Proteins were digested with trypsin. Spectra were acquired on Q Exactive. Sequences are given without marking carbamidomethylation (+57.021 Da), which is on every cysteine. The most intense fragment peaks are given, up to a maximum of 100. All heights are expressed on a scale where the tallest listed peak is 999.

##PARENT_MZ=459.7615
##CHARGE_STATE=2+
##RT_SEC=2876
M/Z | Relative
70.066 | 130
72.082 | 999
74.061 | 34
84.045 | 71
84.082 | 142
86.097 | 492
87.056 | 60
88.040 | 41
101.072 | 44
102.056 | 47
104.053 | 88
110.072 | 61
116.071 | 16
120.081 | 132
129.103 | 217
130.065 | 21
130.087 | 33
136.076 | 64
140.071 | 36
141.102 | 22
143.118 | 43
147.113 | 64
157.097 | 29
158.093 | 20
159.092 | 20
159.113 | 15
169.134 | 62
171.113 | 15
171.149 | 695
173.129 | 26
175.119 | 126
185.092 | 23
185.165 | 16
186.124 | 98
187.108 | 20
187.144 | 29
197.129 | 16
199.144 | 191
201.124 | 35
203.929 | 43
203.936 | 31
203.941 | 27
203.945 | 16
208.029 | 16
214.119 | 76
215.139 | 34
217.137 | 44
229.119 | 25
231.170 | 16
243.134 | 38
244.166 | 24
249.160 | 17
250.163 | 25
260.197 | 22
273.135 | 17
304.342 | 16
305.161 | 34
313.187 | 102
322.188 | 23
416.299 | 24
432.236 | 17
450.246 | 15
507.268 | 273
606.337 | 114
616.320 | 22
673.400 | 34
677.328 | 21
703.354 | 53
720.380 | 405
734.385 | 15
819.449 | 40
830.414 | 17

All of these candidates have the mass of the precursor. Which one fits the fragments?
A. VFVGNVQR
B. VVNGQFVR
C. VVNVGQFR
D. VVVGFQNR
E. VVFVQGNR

Choose C, VVNVGQFR. Matched fragment ions of the b and y series: 2 for A, 6 for B, 9 for C, 4 for D and 4 for E.

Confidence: high
Ions assigned:
- imm(V), 72.082
- imm(Q-NH3), 84.045
- imm(N), 87.056
- imm(Q), 101.072
- imm(F), 120.081
- int. VG-CO, 129.103
- int. VG, 157.097
- y1-NH3+, 158.093
- a2+, 171.149
- y1+, 175.119
- int. VN-CO, 186.124
- b2+, 199.144
- int. VN, 214.119
- y2-NH3+, 305.161
- b3+, 313.187
- y2+, 322.188
- y3-H2O+, 432.236
- y3+, 450.246
- y4+, 507.268
- y5+, 606.337
- y6-NH3+, 703.354
- y6+, 720.380
- y7+, 819.449